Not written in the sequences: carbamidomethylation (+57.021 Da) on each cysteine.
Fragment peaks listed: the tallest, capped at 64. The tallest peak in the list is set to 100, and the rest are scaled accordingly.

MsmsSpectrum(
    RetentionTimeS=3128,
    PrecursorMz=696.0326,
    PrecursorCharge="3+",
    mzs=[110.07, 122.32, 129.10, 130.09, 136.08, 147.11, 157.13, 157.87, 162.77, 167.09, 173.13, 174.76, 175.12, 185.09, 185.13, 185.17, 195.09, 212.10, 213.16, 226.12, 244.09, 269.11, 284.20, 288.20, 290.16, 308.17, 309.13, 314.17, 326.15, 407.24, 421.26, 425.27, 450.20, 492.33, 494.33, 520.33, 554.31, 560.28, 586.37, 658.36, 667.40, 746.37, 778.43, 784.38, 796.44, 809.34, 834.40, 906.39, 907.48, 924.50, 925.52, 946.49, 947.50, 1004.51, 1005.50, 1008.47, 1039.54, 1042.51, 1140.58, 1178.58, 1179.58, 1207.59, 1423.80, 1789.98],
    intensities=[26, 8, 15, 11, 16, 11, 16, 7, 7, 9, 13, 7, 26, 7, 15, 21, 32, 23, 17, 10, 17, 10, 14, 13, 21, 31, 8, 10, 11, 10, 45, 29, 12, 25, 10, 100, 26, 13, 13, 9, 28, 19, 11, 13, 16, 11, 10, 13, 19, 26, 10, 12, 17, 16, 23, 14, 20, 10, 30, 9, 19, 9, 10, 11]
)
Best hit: HGLLVPNNTTDQELQ[+0.9840]HIR
Probability: 99%
PTMs: deamidation on Q15 | Monoisotopic mass: 2085.0603 Da | Explained intensity: 56% | From protein: Eukaryotic translation initiation factor 6 (EIF6, P56537) | Taxon: Homo sapiens | Precursor neutral mass: 2085.076 Da
Interpreted peaks: 175.12 y1 +R | 288.20 y2 +I | 425.27 y3 +H | 554.31 y4 +Q[+0.9840] | 667.40 y5 +L | 796.44 y6 +E | 924.50 y7 +Q | 1140.58 y9 +TD | 195.09 b2 +HG | 308.17 b3 +L | 421.26 b4 +L | 520.33 b5 +V | 778.43 y6-18 | 907.48 y7-17 | 290.16 b3-18 | 167.09 a2 | 492.33 a5 | 185.17 LV-28 internal | 212.10 PN internal | 213.16 LV internal | 244.09 DQ internal | 284.20 GLL internal | 326.15 PNN internal | 110.07 H immonium

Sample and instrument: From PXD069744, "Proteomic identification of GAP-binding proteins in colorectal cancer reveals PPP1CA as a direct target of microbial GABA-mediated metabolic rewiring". The sample was taken from Homo sapiens. Proteins were digested with trypsin. The fragmentation method was HCD, and the measurements were made on Orbitrap Fusion Lumos.